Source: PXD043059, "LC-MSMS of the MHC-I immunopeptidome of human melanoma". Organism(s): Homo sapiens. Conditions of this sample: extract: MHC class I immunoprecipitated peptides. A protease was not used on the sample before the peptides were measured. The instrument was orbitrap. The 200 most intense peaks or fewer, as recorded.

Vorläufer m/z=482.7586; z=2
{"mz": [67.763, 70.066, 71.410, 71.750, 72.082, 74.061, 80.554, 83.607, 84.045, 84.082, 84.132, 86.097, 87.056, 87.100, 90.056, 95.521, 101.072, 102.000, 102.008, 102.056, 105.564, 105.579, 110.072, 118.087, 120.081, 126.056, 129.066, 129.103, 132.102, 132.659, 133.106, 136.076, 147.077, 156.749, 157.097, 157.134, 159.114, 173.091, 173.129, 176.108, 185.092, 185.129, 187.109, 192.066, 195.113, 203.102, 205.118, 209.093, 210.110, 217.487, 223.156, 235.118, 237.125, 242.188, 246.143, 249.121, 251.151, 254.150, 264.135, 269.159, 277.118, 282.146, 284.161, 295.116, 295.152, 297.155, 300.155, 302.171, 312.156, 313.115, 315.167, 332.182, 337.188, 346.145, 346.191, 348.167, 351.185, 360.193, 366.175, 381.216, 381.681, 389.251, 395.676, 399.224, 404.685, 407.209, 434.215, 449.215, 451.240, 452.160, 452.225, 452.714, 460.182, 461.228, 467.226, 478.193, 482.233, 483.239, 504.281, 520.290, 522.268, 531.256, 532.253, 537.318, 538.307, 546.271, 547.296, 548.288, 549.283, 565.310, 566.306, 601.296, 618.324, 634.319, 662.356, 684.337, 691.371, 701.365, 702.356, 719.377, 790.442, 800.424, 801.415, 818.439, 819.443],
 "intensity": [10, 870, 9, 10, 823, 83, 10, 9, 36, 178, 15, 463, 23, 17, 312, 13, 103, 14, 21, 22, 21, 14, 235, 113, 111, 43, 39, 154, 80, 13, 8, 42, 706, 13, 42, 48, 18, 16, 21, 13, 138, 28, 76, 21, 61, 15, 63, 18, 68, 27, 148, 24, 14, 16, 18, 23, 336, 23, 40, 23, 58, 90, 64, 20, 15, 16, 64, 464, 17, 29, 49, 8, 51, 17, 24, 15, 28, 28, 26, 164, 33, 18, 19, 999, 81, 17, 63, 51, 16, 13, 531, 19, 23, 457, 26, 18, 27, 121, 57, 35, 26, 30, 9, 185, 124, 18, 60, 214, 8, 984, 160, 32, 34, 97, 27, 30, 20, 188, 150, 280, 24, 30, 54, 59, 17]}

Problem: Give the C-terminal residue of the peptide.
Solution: A, that is, alanine.

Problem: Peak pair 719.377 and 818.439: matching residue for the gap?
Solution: A residue mass of 99.068, that of valine (V), matches the observed gap of 99.062.

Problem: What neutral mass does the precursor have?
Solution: Multiplying (m/z − 1.00728) by 2 gives a neutral mass of 963.503 Da.

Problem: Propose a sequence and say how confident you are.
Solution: KLFDNTVGA, probability 99%

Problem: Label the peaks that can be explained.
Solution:
ion	m/z
imm. V	72.082
imm. T	74.061
imm. K-NH3	84.082
imm. L/I	86.097
imm. N	87.056
imm. L/I 13C	87.100
y(1)	90.056
imm. F	120.081
y(2)-H2O	129.066
y(2)	147.077
b(2)	242.188
y(3)	246.143
int. NTV-H2O	297.155
int. NTV	315.167
b(6)-H2O^2	351.185
b(6)^2	360.193
b(3)	389.251
y(5)	461.228
int. FDNT	478.193
b(4)	504.281
b(5)-NH3	601.296
b(5)	618.324
b(6)-H2O	701.365
b(6)-NH3	702.356
b(6)	719.377
a(7)	790.442
b(7)-H2O	800.424
b(7)-NH3	801.415
b(7)	818.439
b(7) 13C	819.443
Probably mixed in: HLSNIPPSV (2+, m/z 482.27): y(1) 118.087, y(2) 205.118, b(2) 251.151, y(3) 302.171, y(4) 399.224, b(4) 452.225, b(5) 565.310